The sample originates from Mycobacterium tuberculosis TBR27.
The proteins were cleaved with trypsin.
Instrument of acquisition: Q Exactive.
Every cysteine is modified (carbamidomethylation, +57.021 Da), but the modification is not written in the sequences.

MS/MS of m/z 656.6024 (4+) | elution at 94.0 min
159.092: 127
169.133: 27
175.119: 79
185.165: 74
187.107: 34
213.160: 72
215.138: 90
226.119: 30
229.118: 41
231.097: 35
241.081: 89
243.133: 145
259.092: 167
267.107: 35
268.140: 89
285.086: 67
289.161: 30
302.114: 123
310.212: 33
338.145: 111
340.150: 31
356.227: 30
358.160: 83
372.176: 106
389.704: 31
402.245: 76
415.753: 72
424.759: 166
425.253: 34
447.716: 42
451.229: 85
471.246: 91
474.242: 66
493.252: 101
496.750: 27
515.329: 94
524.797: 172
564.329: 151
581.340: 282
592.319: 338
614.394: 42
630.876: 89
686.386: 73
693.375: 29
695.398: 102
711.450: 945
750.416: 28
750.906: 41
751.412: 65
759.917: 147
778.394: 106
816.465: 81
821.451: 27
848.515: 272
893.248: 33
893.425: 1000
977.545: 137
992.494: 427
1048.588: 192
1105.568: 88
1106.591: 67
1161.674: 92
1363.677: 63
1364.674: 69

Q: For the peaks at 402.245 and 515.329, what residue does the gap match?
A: Subtraction gives 113.084, which matches the residue mass of leucine or isoleucine (L/I) (113.084).

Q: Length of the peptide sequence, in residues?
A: It has 22 residues.

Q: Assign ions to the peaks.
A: y_1 = 175.119, y_2 = 289.161, y_3 = 402.245, y_4 = 515.329, y_5 = 614.394, y_6 = 711.450, y_6++ = 356.227, y_7 = 848.515, y_7++ = 424.759, y_8 = 977.545, y_9 = 1048.588, y_9++ = 524.797, y_10 = 1161.674, y_10++ = 581.340, y_11++ = 630.876, y_12++ = 695.398, y_13++ = 759.917, y_14++ = 816.465, b_2 = 268.140, b_4 = 493.252, b_5 = 592.319, b_6 = 778.394, b_6++ = 389.704, b_7 = 893.425, b_8 = 992.494, b_8++ = 496.750, b_9 = 1105.568, b_11 = 1363.677, y_12-H2O++ = 686.386, y_13-H2O++ = 750.906, y_13-NH3++ = 751.412, a_5 = 564.329, VL-CO internal = 185.165, VL internal = 213.160, LE-CO internal = 215.138, PQ internal = 226.119, EV internal = 229.118, EE-CO internal = 231.097, EE-H2O internal = 241.081, LE internal = 243.133, EE internal = 259.092, EH internal = 267.107, WD internal = 302.114, PVL internal = 310.212, AEH internal = 338.145, EEV-H2O internal = 340.150, EEV internal = 358.160, LEE internal = 372.176, IAEH internal = 451.229, VLEE internal = 471.246, W immonium = 159.092, b_11 M+1 = 1364.674

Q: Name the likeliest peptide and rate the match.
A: (pyro)-QRPQVWDVLEEVIAEHPVLLNR
Probability correct: 99%

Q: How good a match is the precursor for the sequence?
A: Error in ppm: -4.3 (calculated m/z 656.6052).

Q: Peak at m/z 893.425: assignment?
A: That peak, m/z 893.425, is b_7: the first 7 residues (QRPQVWD), charge 1+.

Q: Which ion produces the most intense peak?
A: At m/z 893.425 the ion is b_7, which denotes the first 7 residues (QRPQVWD), charge 1+.